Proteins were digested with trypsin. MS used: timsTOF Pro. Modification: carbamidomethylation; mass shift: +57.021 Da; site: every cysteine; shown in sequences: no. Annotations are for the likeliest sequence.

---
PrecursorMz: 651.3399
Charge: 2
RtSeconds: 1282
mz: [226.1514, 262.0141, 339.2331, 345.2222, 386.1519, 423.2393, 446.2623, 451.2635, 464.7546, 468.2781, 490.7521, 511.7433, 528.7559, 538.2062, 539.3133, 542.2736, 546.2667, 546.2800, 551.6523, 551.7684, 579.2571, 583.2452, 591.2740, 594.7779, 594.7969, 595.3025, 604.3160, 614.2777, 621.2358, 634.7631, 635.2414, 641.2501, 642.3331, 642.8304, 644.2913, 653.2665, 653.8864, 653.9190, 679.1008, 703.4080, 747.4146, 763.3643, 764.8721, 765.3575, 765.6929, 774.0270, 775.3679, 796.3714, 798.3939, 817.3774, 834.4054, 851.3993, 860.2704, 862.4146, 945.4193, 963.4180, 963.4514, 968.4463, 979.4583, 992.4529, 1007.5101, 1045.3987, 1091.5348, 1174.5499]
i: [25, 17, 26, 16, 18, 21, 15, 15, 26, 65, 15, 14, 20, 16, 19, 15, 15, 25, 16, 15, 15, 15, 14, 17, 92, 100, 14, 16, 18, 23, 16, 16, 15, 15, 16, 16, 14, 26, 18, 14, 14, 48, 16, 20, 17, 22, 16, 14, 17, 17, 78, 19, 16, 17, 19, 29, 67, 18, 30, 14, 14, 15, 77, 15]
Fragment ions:
| m/z | ion |
|---|---|
| 595.3025 | y11++ 13C |
| 594.7969 | y11++ |
| 834.4054 | y8+ |
| 1091.5348 | y10+ |
| 963.4514 | y9+ |
| 468.2781 | b4+ |
| 763.3643 | y7+ |
| 339.2331 | b3+ |
| 546.2800 | y10++ |
| 945.4193 | y9-H2O+ |
| 539.3133 | b5+ |
| 817.3774 | y8-NH3+ |
| 345.2222 | y3+ |
| 446.2623 | y4+ |
| 451.2635 | b4-NH3+ |
| 642.3331 | prec-H2O++ |
| 642.8304 | prec-NH3++ |
Match: LPKEAGMETAVR
Assignment confidence: very high
Modifications: none; Formula: C55H96N16O18S; Monoisotopic mass: 1300.6809 Da; Precursor error: -12.0 ppm; Intensity explained: 46%; Measured neutral mass: 1300.665 Da; Stretches of unproven order: G6-E8, A10-R12